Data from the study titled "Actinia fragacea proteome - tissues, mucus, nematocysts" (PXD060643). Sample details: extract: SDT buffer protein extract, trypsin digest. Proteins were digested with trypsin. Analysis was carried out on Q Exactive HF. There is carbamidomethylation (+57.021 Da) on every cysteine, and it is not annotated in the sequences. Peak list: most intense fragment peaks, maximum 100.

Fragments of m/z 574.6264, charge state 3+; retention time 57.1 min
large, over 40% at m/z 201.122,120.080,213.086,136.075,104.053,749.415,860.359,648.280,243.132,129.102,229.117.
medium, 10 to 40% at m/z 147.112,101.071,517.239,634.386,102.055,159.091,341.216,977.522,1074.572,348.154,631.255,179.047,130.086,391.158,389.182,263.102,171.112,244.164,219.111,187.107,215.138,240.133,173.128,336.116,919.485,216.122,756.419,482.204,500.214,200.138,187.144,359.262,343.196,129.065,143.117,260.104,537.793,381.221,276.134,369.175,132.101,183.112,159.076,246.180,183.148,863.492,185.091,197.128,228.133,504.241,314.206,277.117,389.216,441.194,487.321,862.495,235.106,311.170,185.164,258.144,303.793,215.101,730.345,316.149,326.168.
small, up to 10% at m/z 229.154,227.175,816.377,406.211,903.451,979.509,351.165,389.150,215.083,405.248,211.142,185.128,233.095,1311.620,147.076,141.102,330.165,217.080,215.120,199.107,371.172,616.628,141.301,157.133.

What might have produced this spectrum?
{"KEMQMPDIDFQLVK": "99%"}

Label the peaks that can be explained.
y1 at 147.112, y2 at 246.180, y3 at 359.262, y4 at 487.321, y4^2 at 244.164, y5 at 634.386, y6 at 749.415, y7 at 862.495, y8 at 977.522, y9 at 1074.572, y9^2 at 537.793, b2 at 258.144, b3 at 389.182, b4 at 517.239, b5 at 648.280, b7 at 860.359, y1-H2O at 129.102, y1-NH3 at 130.086, y2-NH3 at 229.154, b2-H2O at 240.133, b3-H2O at 371.172, b4-NH3 at 500.214, b5-NH3 at 631.255, internal PDI at 326.168, internal QLV at 341.216, internal EMQ at 389.150, internal FQL at 389.216, internal DFQ at 391.158, internal PDID at 441.194, internal IDFQ at 504.241, Imm-Q at 101.071, Imm-E at 102.055, Imm-M at 104.053, Imm-F at 120.080

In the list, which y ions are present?
y1, y2, y3, y4, y5, y6, y7, y8 and y9.

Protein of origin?
Golgi apparatus protein 1-like isoform X1 (LOC116292546, A0A6P8HIS0, Actinia tenebrosa), residues 843 to 856.